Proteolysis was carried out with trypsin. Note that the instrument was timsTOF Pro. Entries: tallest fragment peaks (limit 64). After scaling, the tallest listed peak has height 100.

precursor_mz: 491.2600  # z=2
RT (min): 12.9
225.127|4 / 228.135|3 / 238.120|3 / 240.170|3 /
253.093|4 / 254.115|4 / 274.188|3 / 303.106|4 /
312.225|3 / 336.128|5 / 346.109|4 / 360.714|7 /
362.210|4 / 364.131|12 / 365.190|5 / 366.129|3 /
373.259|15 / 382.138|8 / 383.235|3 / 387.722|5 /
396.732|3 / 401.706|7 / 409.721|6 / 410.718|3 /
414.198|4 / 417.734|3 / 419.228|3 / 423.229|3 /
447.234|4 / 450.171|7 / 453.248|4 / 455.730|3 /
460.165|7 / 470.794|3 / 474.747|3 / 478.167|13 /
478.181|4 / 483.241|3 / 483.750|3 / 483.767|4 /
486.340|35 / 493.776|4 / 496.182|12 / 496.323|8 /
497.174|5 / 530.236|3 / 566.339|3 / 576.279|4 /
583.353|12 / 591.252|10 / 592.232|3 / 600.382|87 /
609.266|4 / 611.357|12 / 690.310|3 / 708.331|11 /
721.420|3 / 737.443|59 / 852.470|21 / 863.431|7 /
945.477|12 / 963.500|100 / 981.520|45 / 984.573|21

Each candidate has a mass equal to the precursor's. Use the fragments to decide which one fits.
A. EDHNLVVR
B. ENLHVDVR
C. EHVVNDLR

Option A, EDHNLVVR. b and y ions matched: 10 for A, 3 for B and 1 for C.

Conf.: almost certain
Fragment assignments:
228.14,NL internal
253.09,DH internal
274.19,y2
360.71,y6-NH3²⁺
364.13,b3-H2O
373.26,y3
382.14,b3
417.73,y7-H2O²⁺
478.17,b4-H2O
486.34,y4
496.18,b4
583.35,y5-NH3
591.25,b5-H2O
592.23,b5-NH3
600.38,y5
609.27,b5
708.33,b6
737.44,y6
852.47,y7
981.52,prec